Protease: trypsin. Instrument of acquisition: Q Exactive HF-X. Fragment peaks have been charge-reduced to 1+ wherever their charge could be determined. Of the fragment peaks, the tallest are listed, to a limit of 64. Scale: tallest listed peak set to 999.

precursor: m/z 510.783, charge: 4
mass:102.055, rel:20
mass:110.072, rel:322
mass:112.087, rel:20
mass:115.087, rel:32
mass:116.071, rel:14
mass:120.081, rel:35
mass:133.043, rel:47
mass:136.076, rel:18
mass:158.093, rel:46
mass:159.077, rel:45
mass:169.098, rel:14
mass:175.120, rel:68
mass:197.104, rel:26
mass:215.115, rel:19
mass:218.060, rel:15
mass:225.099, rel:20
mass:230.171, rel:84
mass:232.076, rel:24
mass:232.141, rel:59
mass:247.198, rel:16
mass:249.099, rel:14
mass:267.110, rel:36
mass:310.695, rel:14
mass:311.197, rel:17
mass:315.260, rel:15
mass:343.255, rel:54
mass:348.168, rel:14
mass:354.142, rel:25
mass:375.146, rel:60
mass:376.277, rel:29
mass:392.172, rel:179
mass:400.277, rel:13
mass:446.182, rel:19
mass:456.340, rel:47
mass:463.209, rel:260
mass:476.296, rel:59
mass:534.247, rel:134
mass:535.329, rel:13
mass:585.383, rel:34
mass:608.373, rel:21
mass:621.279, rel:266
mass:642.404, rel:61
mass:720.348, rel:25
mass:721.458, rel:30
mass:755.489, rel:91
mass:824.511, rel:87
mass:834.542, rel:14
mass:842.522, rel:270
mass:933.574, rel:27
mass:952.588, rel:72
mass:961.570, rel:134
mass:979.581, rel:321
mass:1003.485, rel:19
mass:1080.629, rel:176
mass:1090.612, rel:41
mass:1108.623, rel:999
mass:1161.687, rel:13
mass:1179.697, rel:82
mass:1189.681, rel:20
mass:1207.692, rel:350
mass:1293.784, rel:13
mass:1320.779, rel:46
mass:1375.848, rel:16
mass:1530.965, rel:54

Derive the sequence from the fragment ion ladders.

Precursor neutral mass is 2039.103 Da (m/z 510.783, charge state 4+).

Starting from water plus a proton (19.018), the y series reads from the C-terminus:
y1 175.120: +156.102 = R
y2 232.141: +57.021 = G
y3 392.172: +160.031 = C(+57.02)
y4 463.209: +71.037 = A
y5 534.247: +71.038 = A
y6 621.279: +87.032 = S
y7 720.348: +99.069 = V
From: last y ion; to: whole peptide (MH+); difference: 1319.76 = a gap, left open

Starting from a proton (1.007), the b series reads from the N-terminus:
b1 343.255: +342.248 = L/I with the terminal +229.16
b2 456.340: +113.085 = L/I
b3 585.383: +129.043 = E
b4 642.404: +57.021 = G
b5 755.489: +113.085 = L/I
b6 842.522: +87.033 = S
b7 979.581: +137.059 = H
b8 1108.623: +129.042 = E
b9 1207.692: +99.069 = V
b10 1320.779: +113.087 = L/I

The match is the peptide (tmt)-LIEGLSHEVIVSAAC(cam)GR. Its calculated mass is 2039.104 Da. The mass differences alone cannot distinguish L from I.

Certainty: confident, 99%
Peaks accounted for: imm(E) at 102.055, imm(H) at 110.072, imm(R-NH3) at 112.087, imm(C(cam)) at 133.043, y1-NH3+ at 158.093, internal SA at 159.077, y1+ at 175.120, internal SH-CO at 197.104, y2-NH3+ at 215.115, internal C(cam)G at 218.060, internal SH at 225.099, whole tag at 230.171, internal AC(cam) at 232.076, y2+ at 232.141, internal HE-H2O at 249.099, internal HE at 267.110, a1+ at 315.260, b1+ at 343.255, internal SHE at 354.142, y3-NH3+ at 375.146, y3+ at 392.172, y4-NH3+ at 446.182, b2+ at 456.340, y4+ at 463.209, y5+ at 534.247, b3+ at 585.383, y6+ at 621.279, b4+ at 642.404, y7+ at 720.348, b5+ at 755.489, b6-H2O+ at 824.511, b6+ at 842.522, b7-H2O+ at 961.570, b7+ at 979.581, a8+ at 1080.629, b8-H2O+ at 1090.612, b8+ at 1108.623, a9+ at 1179.697, b9-H2O+ at 1189.681, b9+ at 1207.692, b10+ at 1320.779